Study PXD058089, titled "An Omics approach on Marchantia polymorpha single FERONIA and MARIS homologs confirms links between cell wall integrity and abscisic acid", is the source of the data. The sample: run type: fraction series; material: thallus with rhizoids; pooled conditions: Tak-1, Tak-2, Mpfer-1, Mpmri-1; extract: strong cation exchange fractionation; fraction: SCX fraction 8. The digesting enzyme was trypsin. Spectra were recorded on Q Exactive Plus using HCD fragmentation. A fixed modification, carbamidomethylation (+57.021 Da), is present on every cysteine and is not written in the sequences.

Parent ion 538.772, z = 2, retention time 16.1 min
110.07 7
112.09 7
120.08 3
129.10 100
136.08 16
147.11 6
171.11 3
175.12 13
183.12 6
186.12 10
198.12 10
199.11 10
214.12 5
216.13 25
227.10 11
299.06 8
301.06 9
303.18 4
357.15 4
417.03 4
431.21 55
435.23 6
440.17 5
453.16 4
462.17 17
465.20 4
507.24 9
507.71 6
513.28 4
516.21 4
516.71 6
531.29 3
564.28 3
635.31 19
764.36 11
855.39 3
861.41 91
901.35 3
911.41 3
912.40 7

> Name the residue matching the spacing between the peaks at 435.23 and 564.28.
Gap of 129.05 observed, consistent with residue mass 129.04 for glutamate (E).

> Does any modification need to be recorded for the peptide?
No, there is none to report.

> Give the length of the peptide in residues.
Its length is 9 residues.

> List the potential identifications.
1. SKPEAEYPR (confidence 99%)

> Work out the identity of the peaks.
112.09 -> imm. R-NH3; 136.08 -> imm. Y; 175.12 -> y1; 198.12 -> b2-H2O; 199.11 -> b2-NH3; 216.13 -> b2; 227.10 -> PE internal; 431.21 -> y7++; 435.23 -> y3; 564.28 -> y4; 635.31 -> y5; 764.36 -> y6; 861.41 -> y7

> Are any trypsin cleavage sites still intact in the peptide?
Missed cleavages: none.

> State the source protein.
2-hydroxyacyl-CoA lyase (AXG93_3114s1020, A0A176W849), residues 278 to 286.

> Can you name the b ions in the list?
b2.